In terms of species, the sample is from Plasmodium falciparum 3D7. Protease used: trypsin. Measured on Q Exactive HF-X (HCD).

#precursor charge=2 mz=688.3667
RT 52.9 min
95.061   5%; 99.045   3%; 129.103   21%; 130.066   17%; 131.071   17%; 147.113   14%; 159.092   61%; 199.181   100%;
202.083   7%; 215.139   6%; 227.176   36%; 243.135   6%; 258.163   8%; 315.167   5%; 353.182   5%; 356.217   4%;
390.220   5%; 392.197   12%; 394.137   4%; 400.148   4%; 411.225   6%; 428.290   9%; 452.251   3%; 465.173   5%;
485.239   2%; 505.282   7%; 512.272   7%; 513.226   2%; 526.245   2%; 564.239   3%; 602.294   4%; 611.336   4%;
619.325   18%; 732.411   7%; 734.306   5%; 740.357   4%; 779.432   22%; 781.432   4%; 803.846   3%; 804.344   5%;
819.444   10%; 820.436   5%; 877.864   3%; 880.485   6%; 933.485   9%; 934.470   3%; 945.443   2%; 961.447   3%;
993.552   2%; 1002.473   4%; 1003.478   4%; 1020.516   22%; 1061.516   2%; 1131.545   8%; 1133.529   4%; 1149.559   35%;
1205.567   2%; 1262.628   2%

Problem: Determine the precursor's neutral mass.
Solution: Applying (m/z − 1.00728) × 2 yields 1374.719 Da.

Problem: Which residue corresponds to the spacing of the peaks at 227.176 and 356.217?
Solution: The gap amounts to 129.041; the matching residue is glutamate (E) at residue mass 129.043.

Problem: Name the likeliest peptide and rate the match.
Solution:
* LIESNSINLNMK (0.99)

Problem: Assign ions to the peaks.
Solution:
  129.103 y1-18
  147.113 y1
  199.181 a2
  202.083 int. SN
  215.139 int. IE-28
  227.176 b2
  243.135 int. IE
  315.167 int. NSI
  356.217 b3
  392.197 y3
  505.282 y4
  602.294 y5-17
  619.325 y5
  732.411 y6
  819.444 y7
  933.485 y8
  1020.516 y9
  1131.545 y10-18
  1149.559 y10

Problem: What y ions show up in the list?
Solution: y1, y3, y4, y5, y6, y7, y8, y9 and y10.